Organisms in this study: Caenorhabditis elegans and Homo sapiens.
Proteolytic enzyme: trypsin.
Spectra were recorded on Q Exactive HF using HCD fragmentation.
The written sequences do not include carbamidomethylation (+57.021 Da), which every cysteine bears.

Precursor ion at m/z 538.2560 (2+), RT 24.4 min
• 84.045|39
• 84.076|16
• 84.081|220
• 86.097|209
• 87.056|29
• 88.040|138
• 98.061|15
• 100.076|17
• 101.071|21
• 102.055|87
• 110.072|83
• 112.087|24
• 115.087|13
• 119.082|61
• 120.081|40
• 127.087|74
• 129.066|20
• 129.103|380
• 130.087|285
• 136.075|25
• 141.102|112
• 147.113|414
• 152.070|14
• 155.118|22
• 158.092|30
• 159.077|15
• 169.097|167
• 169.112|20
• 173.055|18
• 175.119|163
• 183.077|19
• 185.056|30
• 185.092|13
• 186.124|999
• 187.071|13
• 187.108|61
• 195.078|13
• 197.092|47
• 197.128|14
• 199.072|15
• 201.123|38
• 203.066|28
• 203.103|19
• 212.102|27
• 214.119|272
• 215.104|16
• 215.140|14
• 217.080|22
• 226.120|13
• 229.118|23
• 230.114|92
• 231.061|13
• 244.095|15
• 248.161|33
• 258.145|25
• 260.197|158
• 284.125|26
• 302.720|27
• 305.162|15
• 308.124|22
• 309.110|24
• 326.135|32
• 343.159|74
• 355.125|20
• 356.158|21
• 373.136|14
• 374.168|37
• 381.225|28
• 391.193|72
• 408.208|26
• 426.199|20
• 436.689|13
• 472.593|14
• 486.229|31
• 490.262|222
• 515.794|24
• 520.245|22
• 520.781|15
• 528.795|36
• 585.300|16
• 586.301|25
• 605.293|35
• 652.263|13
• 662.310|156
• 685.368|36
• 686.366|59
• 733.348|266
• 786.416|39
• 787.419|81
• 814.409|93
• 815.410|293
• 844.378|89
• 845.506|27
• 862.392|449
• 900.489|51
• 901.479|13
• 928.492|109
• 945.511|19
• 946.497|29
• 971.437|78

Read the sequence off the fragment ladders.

The precursor sits at m/z 538.2560 with charge 2+, so the neutral mass is 1074.497 Da.

Beginning at water plus a proton (19.018), read the y ions from the C-terminus:
y1 175.119: +156.101 = R
y3 391.193: +216.074 = a gap that may be D + T, or E + S (this step gives no order)
y4 490.262: +99.069 = V
y5 605.293: +115.031 = D
y6 662.310: +57.017 = G
y7 733.348: +71.038 = A
y8 862.392: +129.044 = E
Subtracting the last y ion from MH+: 213.11 = a gap that may be G + R, or N + V (this step gives no order)

b series, N-terminal end first, starting from the mass of a proton (1.007):
b2 214.119: +213.112 = a gap that may be G + R, or N + V (this step gives no order)
b3 343.159: +129.040 = E

Result: {213.112}EAGDV{216.074}R, incomplete where a mass is shown.

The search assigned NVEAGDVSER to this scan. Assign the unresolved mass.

Gap 213.112 -> NV (213.111)
Gap 216.074 -> SE (216.075)
Its calculated mass is 1074.494 Da, and the precursor gives 1074.497.

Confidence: 99%
Peak labels: 84.045 = imm(E-H2O); 87.056 = a(1); 88.040 = imm(D); 102.055 = imm(E); 112.087 = imm(R-NH3); 158.092 = y(1)-NH3; 175.119 = y(1); 186.124 = a(2); 197.092 = b(2)-NH3; 214.119 = b(2); 244.095 = int. AGD; 326.135 = b(3)-NH3; 343.159 = b(3); 373.136 = int. EAGD; 374.168 = y(3)-NH3; 391.193 = y(3); 490.262 = y(4); 605.293 = y(5); 662.310 = y(6); 733.348 = y(7); 844.378 = y(8)-H2O; 862.392 = y(8)